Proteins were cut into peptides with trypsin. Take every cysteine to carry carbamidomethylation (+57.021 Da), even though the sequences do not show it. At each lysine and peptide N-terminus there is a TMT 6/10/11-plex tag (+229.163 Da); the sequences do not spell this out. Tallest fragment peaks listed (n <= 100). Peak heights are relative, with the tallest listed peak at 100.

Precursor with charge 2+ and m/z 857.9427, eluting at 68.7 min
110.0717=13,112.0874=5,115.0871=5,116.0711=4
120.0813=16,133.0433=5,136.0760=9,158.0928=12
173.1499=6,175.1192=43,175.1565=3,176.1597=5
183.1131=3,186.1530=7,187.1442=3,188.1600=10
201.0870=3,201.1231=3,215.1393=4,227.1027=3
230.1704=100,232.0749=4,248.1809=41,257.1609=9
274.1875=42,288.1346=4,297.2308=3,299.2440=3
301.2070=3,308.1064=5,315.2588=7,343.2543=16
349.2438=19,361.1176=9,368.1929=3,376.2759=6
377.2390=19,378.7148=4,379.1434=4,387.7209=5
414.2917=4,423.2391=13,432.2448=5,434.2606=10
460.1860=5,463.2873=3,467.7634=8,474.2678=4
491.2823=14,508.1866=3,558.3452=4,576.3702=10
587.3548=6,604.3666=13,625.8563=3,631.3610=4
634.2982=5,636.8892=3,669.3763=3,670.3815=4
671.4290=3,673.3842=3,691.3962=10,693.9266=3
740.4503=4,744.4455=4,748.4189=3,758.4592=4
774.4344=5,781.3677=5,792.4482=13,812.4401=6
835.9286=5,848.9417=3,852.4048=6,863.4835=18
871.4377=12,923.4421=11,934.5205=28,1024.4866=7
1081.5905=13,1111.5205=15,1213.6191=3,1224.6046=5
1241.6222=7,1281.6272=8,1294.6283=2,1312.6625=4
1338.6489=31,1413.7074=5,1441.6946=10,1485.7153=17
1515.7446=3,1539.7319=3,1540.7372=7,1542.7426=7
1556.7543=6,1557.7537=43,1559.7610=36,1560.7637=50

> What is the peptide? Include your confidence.
#1 FGGLSTAAFCAEVR: 99%

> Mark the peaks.
y1 175.12; y2 274.19; y4 474.27; y5 634.30; y6 781.37; y7 852.40; y8 923.44; y9 1024.49; y10 1111.52; y11 1224.60; y12 1281.63; y13 1338.65; b1 377.24; b2 434.26; b3 491.28; b4 604.37; b5 691.40; b6 792.45; b7 863.48; b8 934.52; b9 1081.59; b10 1241.62; b11 1312.66; b12 1441.69; y1-NH3 158.09; y2-NH3 257.16; b5-H2O 673.38; b6-H2O 774.43; a1 349.24; a3 463.29; a4 576.37; a10 1213.62; a12 1413.71; parent-H2O^2 848.94; internal LS-H2O 183.11; internal AE 201.09; internal LS 201.12; internal CA 232.07; internal FC 308.11; internal CAE 361.12; internal AFC 379.14; internal CAEV 460.19; internal FCAE 508.19; imm(R-NH3) 112.09; imm(F) 120.08; imm(C(cam)) 133.04; intact tag 230.17

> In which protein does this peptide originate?
Chromophore lyase CpcS/CpeS (cpcS, Q31LK8), residues 158 to 171; the same sequence is also encoded elsewhere (other genes: 1).